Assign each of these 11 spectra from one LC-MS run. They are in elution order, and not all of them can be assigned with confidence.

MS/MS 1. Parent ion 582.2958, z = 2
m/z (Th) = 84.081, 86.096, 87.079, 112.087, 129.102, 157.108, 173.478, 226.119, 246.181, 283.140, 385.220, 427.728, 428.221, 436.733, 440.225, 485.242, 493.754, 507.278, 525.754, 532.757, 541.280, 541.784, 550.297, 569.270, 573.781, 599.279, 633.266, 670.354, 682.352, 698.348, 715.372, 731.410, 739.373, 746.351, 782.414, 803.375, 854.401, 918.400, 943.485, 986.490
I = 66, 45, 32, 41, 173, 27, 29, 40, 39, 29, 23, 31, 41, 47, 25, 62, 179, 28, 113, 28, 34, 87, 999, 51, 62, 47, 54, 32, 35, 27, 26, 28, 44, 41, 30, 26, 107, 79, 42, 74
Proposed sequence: RM[+15.9949]AEEIGDKV
Posterior probability: 0.35
Next best: RM[+15.9949]EAEREKV (0.25); another sequence or form (0.40)
Neutral mass: 1162.577 Da
Fragment matches, assuming the first:
84.081  K-NH3 immonium
86.096  L/I immonium
112.087  R-NH3 immonium
246.181  y2
440.225  b4-CH4SO
569.270  b5-CH4SO
573.781  precursor-NH3(2+)
633.266  b5
682.352  b6-CH4SO
739.373  b7-CH4SO
746.351  b6
803.375  b7
854.401  b8-CH4SO
918.400  b8

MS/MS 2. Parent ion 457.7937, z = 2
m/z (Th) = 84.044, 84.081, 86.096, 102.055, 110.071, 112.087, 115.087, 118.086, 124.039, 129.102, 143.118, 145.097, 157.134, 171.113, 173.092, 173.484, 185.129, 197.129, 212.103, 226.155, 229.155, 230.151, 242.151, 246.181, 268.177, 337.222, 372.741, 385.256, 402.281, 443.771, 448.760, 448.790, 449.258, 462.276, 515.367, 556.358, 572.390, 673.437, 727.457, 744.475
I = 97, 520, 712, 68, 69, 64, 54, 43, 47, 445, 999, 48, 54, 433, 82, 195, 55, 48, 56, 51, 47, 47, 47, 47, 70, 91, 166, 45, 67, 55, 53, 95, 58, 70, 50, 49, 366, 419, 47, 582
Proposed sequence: AVAASLRKV
Posterior probability: 0.99
Next best: none
Neutral mass: 913.573 Da
Fragment matches:
84.081  K-NH3 immonium
86.096  L/I immonium
112.087  R-NH3 immonium
118.086  y1
143.118  a2
171.113  b2
229.155  y2-NH3
242.151  b3
246.181  y2
337.222  y6(2+)
372.741  y7(2+)
385.256  y3-NH3
402.281  y3
448.790  precursor-H2O(2+)
515.367  y4
673.437  y6
744.475  y7

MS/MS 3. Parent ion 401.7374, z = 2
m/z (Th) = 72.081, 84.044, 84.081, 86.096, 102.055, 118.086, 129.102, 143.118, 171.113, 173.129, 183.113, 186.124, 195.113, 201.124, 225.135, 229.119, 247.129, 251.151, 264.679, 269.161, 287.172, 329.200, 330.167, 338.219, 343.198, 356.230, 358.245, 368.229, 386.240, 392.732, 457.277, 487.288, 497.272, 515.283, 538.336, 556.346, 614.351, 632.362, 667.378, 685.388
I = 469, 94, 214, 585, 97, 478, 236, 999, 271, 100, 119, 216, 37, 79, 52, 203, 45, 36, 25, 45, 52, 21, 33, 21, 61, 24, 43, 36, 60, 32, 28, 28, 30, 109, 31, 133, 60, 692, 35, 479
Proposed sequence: GLGKTVEV
Posterior probability: 0.99
Next best: none
Neutral mass: 801.460 Da
Fragment matches:
72.081  V immonium
84.044  E-H2O immonium
84.081  K-NH3 immonium
86.096  L/I immonium
102.055  E immonium
118.086  y1
143.118  a2
171.113  b2
173.129  internal TV-CO
183.113  internal TV-H2O
186.124  internal GK
201.124  internal TV
229.119  y2-H2O
247.129  y2
269.161  internal GKT-H2O
287.172  internal GKT
330.167  internal TVE
338.219  b4-H2O
343.198  b7(2+)
356.230  b4
386.240  internal GKTV
392.732  precursor-H2O(2+)
457.277  b5
538.336  b6-H2O
556.346  b6
614.351  y6-H2O
632.362  y6
667.378  b7-H2O
685.388  b7

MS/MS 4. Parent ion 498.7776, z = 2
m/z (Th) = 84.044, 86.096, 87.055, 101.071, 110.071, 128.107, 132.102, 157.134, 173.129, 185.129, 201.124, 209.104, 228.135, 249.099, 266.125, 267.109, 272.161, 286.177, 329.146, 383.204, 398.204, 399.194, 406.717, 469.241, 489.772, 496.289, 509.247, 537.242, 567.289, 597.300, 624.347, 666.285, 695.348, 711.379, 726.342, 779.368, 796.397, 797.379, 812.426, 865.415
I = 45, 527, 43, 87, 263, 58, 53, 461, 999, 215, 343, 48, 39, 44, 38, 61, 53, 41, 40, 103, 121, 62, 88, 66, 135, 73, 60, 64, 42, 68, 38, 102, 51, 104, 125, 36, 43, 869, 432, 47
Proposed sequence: AITSQLHQV
Posterior probability: 0.99
Next best: none
Neutral mass: 995.541 Da
Fragment matches:
84.044  Q-NH3 immonium
86.096  L/I immonium
101.071  Q immonium
110.071  H immonium
157.134  a2
185.129  b2
228.135  y2-H2O
266.125  internal HQ
286.177  b3
383.204  y3
398.204  y7-NH3(2+)
406.717  y7(2+)
489.772  precursor-H2O(2+)
496.289  y4
624.347  y5
711.379  y6
812.426  y7
Another precursor seems to contribute: SIAEQAHEL, charge 2, m/z 499.25; its peaks: y1 132.102, b2 201.124, b3 272.161, y4 469.241, y5 597.300, y6 726.342, y7 797.379

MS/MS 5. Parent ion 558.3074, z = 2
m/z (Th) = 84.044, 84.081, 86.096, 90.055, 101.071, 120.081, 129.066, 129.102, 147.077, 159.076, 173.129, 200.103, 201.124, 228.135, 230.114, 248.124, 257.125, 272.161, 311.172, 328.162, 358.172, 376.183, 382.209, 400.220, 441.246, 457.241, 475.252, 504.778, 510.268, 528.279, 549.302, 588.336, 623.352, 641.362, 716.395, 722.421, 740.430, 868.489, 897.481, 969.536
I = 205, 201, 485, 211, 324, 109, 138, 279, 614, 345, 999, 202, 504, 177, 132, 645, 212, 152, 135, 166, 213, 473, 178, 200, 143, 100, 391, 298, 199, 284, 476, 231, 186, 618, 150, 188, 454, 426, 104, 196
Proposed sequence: SLAGAQIVQTGA
Posterior probability: 0.99
Next best: none
Neutral mass: 1114.600 Da
Fragment matches:
84.044  Q-NH3 immonium
86.096  L/I immonium
90.055  y1
101.071  Q immonium
129.066  y2-H2O
147.077  y2
159.076  internal TG
173.129  a2
200.103  internal AQ
201.124  b2
228.135  internal VQ
230.114  y3-H2O
248.124  y3
257.125  internal GAQ
272.161  b3
311.172  b4-H2O
328.162  internal AGAQ
358.172  y4-H2O
376.183  y4
382.209  b5-H2O
400.220  b5
457.241  y5-H2O
475.252  y5
510.268  b6-H2O
528.279  b6
549.302  precursor-H2O(2+)
588.336  y6
623.352  b7-H2O
641.362  b7
716.395  y7
722.421  b8-H2O
740.430  b8
868.489  b9
897.481  y10-H2O
969.536  b10

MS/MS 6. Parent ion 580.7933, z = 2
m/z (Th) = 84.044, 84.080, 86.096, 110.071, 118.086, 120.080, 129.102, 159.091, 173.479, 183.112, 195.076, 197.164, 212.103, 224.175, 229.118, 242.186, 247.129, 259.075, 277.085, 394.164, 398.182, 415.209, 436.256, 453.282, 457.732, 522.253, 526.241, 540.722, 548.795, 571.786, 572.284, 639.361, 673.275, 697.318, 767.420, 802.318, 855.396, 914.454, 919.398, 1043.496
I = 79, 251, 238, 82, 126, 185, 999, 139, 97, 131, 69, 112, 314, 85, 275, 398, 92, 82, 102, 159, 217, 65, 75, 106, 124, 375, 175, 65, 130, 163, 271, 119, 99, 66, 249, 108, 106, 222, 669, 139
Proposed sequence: KLPNWQM[+15.9949]EV
Posterior probability: 0.99
Next best: none
Neutral mass: 1159.572 Da
Fragment matches:
84.044  E-H2O immonium
84.080  K-NH3 immonium
86.096  L/I immonium
118.086  y1
159.091  W immonium
212.103  internal PN
224.175  b2-H2O
229.118  y2-H2O
242.186  b2
247.129  y2
259.075  internal M[+15.9949]E-H2O
277.085  internal M[+15.9949]E
394.164  y3
398.182  internal PNW
436.256  b4-NH3
453.282  b4
457.732  b7(2+)
522.253  b8(2+)
526.241  internal PNWQ
548.795  precursor-CH4SO(2+)
571.786  precursor-H2O(2+)
572.284  precursor-NH3(2+)
639.361  b5
673.275  internal PNWQM[+15.9949]
767.420  b6
802.318  internal PNWQM[+15.9949]E
855.396  y7-CH4SO
914.454  b7
919.398  y7
1043.496  b8

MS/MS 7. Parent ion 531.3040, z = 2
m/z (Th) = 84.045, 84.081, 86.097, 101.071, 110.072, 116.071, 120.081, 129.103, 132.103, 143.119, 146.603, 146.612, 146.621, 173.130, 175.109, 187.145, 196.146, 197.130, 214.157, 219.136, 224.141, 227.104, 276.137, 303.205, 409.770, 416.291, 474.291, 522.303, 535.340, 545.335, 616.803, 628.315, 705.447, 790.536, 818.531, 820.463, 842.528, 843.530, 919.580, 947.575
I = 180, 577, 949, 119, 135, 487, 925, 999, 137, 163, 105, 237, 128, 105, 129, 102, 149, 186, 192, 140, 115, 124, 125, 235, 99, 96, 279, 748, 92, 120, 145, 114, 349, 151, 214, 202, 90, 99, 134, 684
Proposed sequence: QLFQELKGV
Posterior probability: 0.99
Next best: none
Neutral mass: 1060.593 Da
Fragment matches:
84.045  E-H2O immonium
84.081  K-NH3 immonium
86.097  L/I immonium
101.071  a1
120.081  F immonium
175.109  y2
214.157  a2
224.141  b2-H2O
303.205  y3
416.291  y4
522.303  precursor-H2O(2+)
545.335  y5
628.315  b5-H2O
820.463  y7

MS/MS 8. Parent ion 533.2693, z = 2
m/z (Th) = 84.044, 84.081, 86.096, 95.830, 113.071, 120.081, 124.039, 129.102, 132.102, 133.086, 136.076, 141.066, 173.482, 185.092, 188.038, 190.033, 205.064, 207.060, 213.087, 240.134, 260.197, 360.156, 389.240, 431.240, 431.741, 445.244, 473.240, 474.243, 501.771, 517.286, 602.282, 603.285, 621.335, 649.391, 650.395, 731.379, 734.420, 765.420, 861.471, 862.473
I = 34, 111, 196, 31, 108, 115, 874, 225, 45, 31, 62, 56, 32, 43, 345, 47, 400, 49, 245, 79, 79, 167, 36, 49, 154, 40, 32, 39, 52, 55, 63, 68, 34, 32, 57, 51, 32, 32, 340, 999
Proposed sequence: GM[+15.9949]PDFLEKL
Posterior probability: 0.99
Next best: none
Neutral mass: 1064.524 Da
Fragment matches:
84.044  E-H2O immonium
84.081  K-NH3 immonium
86.096  L/I immonium
120.081  F immonium
132.102  y1
141.066  b2-CH4SO
205.064  b2
260.197  y2
360.156  internal PDF
389.240  y3
431.240  y7(2+)
473.240  internal PDFL
602.282  internal PDFLE
649.391  y5
861.471  y7

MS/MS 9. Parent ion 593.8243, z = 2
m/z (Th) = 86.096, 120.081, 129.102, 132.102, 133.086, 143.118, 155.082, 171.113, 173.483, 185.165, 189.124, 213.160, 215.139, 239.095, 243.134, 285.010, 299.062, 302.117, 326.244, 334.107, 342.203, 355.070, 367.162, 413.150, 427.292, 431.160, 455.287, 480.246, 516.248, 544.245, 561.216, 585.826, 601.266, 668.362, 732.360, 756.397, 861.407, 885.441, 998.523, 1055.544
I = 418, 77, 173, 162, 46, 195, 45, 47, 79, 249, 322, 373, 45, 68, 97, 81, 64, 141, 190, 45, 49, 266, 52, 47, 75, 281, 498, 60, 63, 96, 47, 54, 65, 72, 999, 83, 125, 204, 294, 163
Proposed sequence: VLLEPGM[+15.9949]ELGI
Posterior probability: 0.99
Next best: none
Neutral mass: 1185.634 Da
Fragment matches:
86.096  L/I immonium
132.102  y1
155.082  internal PG
171.113  y2-H2O
185.165  a2
189.124  y2
213.160  b2
215.139  internal LE-CO
243.134  internal LE
302.117  internal PGM[+15.9949]
326.244  b3
334.107  internal GM[+15.9949]E
427.292  a4
431.160  internal EPGM[+15.9949]
455.287  b4
544.245  internal PGM[+15.9949]EL
601.266  internal PGM[+15.9949]ELG
668.362  y7-CH4SO
732.360  y7
756.397  b7
861.407  y8
885.441  b8
998.523  b9
1055.544  b10

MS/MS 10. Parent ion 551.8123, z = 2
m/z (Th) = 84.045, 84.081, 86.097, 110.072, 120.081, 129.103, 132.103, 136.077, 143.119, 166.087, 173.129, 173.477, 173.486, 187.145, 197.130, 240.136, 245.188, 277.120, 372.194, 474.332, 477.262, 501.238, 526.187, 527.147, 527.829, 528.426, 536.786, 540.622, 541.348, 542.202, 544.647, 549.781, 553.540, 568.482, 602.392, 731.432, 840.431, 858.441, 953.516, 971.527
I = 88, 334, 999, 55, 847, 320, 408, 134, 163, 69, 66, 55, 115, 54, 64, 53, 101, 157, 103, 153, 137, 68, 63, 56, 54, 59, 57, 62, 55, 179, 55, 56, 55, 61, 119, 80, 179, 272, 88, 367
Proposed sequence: [-17.0265]-QLFEQKTLL
Posterior probability: 0.99
Next best: none
Neutral mass: 1101.610 Da
Fragment matches:
84.045  a1
84.081  K-NH3 immonium
86.097  L/I immonium
120.081  F immonium
132.103  y1
197.130  a2
245.188  y2
277.120  internal FE
372.194  b3
474.332  y4
477.262  b8-H2O(2+)
501.238  b4
602.392  y5
731.432  y6
840.431  b7-H2O
858.441  b7
953.516  b8-H2O
971.527  b8

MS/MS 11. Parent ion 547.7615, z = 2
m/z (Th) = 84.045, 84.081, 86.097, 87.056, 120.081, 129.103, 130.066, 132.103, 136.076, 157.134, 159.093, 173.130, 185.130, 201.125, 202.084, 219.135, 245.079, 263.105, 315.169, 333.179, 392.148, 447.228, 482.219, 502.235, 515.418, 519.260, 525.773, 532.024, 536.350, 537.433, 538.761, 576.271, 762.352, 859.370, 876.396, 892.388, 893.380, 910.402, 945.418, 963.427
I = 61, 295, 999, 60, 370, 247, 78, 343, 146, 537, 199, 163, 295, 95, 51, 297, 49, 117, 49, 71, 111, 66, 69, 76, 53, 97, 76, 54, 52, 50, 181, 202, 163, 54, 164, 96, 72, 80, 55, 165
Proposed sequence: ALFDEWNSL
Posterior probability: 0.99
Next best: none
Neutral mass: 1093.508 Da
Fragment matches:
84.045  E-H2O immonium
86.097  L/I immonium
87.056  N immonium
120.081  F immonium
132.103  y1
157.134  a2
159.093  W immonium
185.130  b2
201.125  y2-H2O
202.084  internal NS
219.135  y2
245.079  internal DE
263.105  internal FD
315.169  y3-H2O
333.179  y3
392.148  internal FDE
447.228  b4
502.235  y4-NH3
519.260  y4
538.761  precursor-H2O(2+)
576.271  b5
762.352  b6
859.370  b7-NH3
876.396  b7
892.388  y7-H2O
893.380  y7-NH3
910.402  y7
945.418  b8-H2O
963.427  b8

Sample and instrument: Derived from Homo sapiens. Sample conditions: run type: fraction series; strain: SK-N-MC expressing HLA-A*02:01; material: cells; health: Ewing sarcoma; treatment: interferon gamma; dose: 100 IU/mL; time: 24 h; extract: HLA class I peptides (bb7.2 immunoprecipitation); fraction: 4. Proteolytic digestion was not part of the sample preparation. The mass spectrometer used was Orbitrap Fusion, with HCD as the fragmentation method.